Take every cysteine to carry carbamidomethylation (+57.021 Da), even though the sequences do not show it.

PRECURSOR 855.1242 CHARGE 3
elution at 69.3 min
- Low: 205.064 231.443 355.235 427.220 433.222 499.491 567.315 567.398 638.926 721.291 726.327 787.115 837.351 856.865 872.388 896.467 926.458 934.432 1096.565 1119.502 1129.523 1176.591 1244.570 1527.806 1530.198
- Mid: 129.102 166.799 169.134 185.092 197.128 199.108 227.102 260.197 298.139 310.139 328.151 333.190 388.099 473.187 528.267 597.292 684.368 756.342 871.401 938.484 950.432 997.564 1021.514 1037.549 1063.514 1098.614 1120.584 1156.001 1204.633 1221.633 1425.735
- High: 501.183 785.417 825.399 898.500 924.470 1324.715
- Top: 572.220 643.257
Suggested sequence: VPAEGLEEVLTTPETVLTGHTEKI 0.99
Modified residues: none; Mass error: +3.1 ppm; Protein: Coronin-7 (CORO7, P57737); Position in protein: 574-597; Precursor neutral mass: 2562.351 Da
Peak identities: y2 = 260.20; y6 = 684.37; y7 = 785.42; y8 = 898.50; y9 = 997.56; y10 = 1098.61; y12 = 1324.72; b2 = 197.13; b6 = 567.32; b8 = 825.40; b9 = 924.47; b10 = 1037.55; b11-H2O = 1120.58; b12-H2O = 1221.63; a2 = 169.13; a9 = 896.47; int PAE = 298.14; int TPE-H2O = 310.14; int TPE = 328.15; int PETV = 427.22; int PAEGLE = 597.29

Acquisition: The material is from Homo sapiens. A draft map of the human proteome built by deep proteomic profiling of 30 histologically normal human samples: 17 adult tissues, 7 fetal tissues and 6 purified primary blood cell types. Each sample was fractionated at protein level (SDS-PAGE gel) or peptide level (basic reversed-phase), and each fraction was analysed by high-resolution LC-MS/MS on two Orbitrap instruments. Recorded for this sample: clinical group: histologically normal; time: adult; material: monocytes; extract: basic reversed-phase peptide fractionation; method: basic reversed-phase fractionation, LTQ Orbitrap Velos; fraction: 12. Fragmentation by HCD.